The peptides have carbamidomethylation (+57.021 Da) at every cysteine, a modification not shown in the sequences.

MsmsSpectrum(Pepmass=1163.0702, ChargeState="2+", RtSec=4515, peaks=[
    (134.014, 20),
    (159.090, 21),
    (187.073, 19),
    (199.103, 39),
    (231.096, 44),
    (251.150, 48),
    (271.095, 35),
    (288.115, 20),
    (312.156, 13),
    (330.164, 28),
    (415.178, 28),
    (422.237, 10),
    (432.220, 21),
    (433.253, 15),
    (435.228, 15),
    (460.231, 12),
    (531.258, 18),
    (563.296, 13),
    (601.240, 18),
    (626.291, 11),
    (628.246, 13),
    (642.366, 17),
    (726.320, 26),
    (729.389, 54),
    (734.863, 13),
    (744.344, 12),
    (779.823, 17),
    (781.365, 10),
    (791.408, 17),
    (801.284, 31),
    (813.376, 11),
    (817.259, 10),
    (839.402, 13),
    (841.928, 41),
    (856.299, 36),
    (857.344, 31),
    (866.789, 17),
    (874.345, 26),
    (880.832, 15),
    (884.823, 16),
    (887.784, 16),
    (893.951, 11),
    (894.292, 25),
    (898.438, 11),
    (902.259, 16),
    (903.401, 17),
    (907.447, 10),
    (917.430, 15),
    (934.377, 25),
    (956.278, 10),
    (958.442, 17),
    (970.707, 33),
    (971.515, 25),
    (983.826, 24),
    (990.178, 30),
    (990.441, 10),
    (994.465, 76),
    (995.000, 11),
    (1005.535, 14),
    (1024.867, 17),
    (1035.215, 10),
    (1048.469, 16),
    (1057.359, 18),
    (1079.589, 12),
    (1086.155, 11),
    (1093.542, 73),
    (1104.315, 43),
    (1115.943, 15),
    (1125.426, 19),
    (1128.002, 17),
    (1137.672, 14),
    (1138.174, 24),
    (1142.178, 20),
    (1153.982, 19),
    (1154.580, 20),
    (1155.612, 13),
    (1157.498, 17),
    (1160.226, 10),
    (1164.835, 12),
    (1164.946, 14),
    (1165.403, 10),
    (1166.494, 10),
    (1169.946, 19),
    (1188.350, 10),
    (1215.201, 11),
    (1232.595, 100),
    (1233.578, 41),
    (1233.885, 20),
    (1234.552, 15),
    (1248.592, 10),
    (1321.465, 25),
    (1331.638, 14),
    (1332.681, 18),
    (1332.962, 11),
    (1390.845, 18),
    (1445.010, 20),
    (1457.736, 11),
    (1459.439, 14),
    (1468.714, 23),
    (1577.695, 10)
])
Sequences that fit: {"DAEVVETIHVPGAYDSPLAADR": "high"}
Modifications: none
Precursor mass error: -1.1 ppm
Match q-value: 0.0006
Source protein: 6,7-dimethyl-8-ribityllumazine synthase (ribH, I3R380)
Position in protein: 31-52
Organism: Haloferax mediterranei
Measured neutral mass: 2324.126 Da
Labelled peaks:
b2 187.073
a3 288.115
internal VET-H2O 312.156
internal VET 330.164
b4 415.178
y4 432.220
y6 642.366
b7-H2O 726.320
y7 729.389
y14 2+ 734.863
b7 744.344
y15 2+ 791.408
b8-H2O 839.402
y16 2+ 841.928
y9-NH3 990.441
b9 994.465
y19 2+ 1005.535
b10 1093.542
p-NH3 2+ 1154.580
y12 1232.595
y13 1331.638
y14 1468.714

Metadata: Sample source (organism): Haloferax mediterranei ATCC 33500. Sample conditions: strain: R-4 (ATCC 33500); material: membrane fraction (detergent micelles); genotype: wild type; treatment: anaerobic with 50 mM nitrate (denitrifying); time: 6 days anaerobic incubation; medium: 20% salt water with 0.5% yeast extract; extract: Triton X-100 solubilised membrane proteins; method: reversed-phase peptide LC, positive ESI QTOF, Auto MS/MS. Digestion enzyme: trypsin. Fragmented by CID.